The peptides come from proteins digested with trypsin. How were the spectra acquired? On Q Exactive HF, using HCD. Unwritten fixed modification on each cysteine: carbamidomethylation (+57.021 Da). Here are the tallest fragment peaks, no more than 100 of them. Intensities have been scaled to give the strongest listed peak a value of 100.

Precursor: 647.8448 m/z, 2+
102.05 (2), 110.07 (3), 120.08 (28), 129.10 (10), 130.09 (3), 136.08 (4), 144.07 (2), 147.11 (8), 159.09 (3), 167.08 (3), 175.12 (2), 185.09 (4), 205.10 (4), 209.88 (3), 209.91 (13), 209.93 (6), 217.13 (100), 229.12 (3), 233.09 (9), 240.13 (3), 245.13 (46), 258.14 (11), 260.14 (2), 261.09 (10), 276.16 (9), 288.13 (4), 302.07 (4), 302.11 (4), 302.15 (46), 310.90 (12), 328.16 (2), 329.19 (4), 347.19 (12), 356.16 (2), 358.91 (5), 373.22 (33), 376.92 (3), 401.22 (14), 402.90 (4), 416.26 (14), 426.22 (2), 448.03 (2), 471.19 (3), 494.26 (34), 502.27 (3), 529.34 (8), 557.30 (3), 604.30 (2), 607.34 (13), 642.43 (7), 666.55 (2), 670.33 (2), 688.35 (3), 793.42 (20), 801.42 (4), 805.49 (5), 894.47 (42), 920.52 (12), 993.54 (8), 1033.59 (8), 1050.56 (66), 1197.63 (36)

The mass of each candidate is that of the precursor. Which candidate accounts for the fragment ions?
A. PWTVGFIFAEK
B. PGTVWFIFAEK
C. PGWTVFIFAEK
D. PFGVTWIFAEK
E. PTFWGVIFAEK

PFGVTWIFAEK, labeled D. b and y ions with a match: 8 for A, 8 for B, 8 for C, 16 for D and 8 for E.

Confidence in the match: high, 99%
Peak annotations: 102.05 immonium E | 120.08 immonium F | 129.10 y1-H2O | 130.09 y1-NH3 | 147.11 y1 | 159.09 immonium W | 205.10 FG internal | 217.13 a2 | 245.13 b2 | 258.14 y2-H2O | 260.14 TW-CO internal | 276.16 y2 | 288.13 TW internal | 302.15 b3 | 347.19 y3 | 373.22 a4 | 401.22 b4 | 494.26 y4 | 502.27 b5 | 607.34 y5 | 670.33 b6-H2O | 688.35 b6 | 793.42 y6 | 801.42 b7 | 894.47 y7 | 993.54 y8 | 1050.56 y9 | 1197.63 y10